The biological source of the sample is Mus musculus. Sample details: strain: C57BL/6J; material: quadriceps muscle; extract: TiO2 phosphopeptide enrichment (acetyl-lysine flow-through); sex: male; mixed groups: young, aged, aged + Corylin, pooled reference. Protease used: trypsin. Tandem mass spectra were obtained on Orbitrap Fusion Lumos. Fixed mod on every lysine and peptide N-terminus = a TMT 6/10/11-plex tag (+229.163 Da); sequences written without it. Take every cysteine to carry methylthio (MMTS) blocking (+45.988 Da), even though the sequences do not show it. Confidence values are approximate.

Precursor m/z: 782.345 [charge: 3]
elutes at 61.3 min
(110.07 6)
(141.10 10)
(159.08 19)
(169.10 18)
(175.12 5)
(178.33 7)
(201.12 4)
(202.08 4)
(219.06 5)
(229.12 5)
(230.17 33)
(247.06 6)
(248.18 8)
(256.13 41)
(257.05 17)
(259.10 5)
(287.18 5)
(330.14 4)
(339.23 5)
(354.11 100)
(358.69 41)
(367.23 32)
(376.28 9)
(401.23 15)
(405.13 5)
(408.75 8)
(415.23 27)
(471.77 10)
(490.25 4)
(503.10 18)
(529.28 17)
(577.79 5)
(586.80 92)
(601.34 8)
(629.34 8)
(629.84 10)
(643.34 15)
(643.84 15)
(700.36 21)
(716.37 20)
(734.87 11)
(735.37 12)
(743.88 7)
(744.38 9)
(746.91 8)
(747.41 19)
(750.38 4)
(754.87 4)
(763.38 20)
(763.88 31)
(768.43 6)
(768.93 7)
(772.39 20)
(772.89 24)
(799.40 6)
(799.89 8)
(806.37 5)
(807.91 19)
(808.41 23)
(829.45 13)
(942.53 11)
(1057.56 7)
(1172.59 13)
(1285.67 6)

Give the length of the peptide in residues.
The peptide is 19 residues long.

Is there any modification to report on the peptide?
Modified: yes (phosphorylation on S19).

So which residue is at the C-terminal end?
S (serine).

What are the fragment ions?
110.07 [imm. H], 141.10 [int PA-CO], 159.08 [y2-H3PO4], 169.10 [int PA], 201.12 [int DI-CO], 202.08 [int NS], 219.06 [int CP-CO], 229.12 [int DI], 230.17 [whole tag], 247.06 [int CP], 256.13 [y3-H3PO4], 257.05 [y2], 259.10 [int NSG], 330.14 [int NSGA], 339.23 [a1], 354.11 [y3], 358.69 [b4^2], 367.23 [b1], 405.13 [y4-H3PO4], 415.23 [b5^2], 471.77 [b6^2], 503.10 [y4], 529.28 [b7^2], 577.79 [b8-H2O^2], 586.80 [b8^2], 601.34 [b3], 643.34 [b9^2], 643.84 [b9^2 iso1], 700.36 [b10^2], 716.37 [b4], 734.87 [b11-H2O^2], 735.37 [b11-H2O^2 iso1], 743.88 [b11^2], 744.38 [b11^2 iso1], 763.38 [b12-H2O^2], 763.88 [b12-NH3^2], 772.39 [b12^2], 772.89 [b12^2 iso1], 799.40 [b13-NH3^2], 799.89 [b13-NH3^2 iso1], 807.91 [b13^2], 808.41 [b13^2 iso1], 829.45 [b5], 942.53 [b6], 1057.56 [b7], 1172.59 [b8], 1285.67 [b9]

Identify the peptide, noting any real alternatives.
HPHDIIDDINSGAVECPAS[Phospho]
How sure: almost certain, 99%
Other contenders: none

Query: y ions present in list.
y2, y3 and y4.

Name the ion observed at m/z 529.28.
The peak at m/z 529.28 is b7^2: the first 7 residues (HPHDIID), charge 2+.